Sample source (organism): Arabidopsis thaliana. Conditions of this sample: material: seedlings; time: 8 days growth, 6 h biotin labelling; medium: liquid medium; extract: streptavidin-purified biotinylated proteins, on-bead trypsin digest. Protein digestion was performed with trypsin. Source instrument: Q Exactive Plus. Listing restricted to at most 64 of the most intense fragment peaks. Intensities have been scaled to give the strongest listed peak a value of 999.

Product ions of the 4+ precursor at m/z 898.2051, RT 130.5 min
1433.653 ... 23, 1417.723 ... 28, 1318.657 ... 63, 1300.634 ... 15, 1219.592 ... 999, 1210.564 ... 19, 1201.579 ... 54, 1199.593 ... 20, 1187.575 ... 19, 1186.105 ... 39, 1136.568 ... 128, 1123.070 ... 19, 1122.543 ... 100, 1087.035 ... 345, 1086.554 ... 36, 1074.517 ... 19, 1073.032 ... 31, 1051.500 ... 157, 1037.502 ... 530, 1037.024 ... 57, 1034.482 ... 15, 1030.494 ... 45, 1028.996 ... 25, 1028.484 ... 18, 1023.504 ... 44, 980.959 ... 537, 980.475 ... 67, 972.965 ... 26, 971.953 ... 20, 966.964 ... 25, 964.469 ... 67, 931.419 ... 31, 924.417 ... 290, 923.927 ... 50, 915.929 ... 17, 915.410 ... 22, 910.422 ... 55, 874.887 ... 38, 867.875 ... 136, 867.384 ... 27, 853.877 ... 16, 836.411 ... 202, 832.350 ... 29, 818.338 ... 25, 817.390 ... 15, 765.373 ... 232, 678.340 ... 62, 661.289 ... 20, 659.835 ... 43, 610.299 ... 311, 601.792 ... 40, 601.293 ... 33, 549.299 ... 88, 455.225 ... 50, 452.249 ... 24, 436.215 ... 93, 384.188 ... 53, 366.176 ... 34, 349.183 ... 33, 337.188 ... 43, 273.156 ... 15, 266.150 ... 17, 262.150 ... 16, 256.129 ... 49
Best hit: IVDDSMIGEHAQHN[+0.9840]DAILLVVVPASQASEISSSR (90%)
Modifications: deamidation on N14
Mass error: +5.1 ppm
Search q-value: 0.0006
Observed mass: 3588.791 Da
Fragment matches: [(256.129, "internal PAS"), (262.150, "y2"), (266.150, "y5-H2O 2+"), (349.183, "y3"), (384.188, "internal PASQ"), (436.215, "y4"), (455.225, "internal PASQA"), (549.299, "y5"), (601.293, "y12-H2O 2+"), (601.792, "y12-NH3 2+"), (610.299, "y12 2+"), (659.835, "y13 2+"), (661.289, "b6"), (678.340, "y6"), (765.373, "y7"), (832.350, "b15 2+"), (836.411, "y8"), (867.875, "b16 2+"), (915.410, "b17-H2O 2+"), (924.417, "b17 2+"), (964.469, "y9"), (971.953, "b18-H2O 2+"), (980.959, "b18 2+"), (1028.484, "b19-H2O 2+"), (1028.996, "b19-NH3 2+"), (1034.482, "y10-NH3"), (1037.502, "b19 2+"), (1051.500, "y10"), (1087.035, "b20 2+"), (1122.543, "y11"), (1136.568, "b21 2+"), (1186.105, "b22 2+"), (1201.579, "y12-H2O"), (1219.592, "y12"), (1318.657, "y13"), (1417.723, "y14"), (1433.653, "b13")]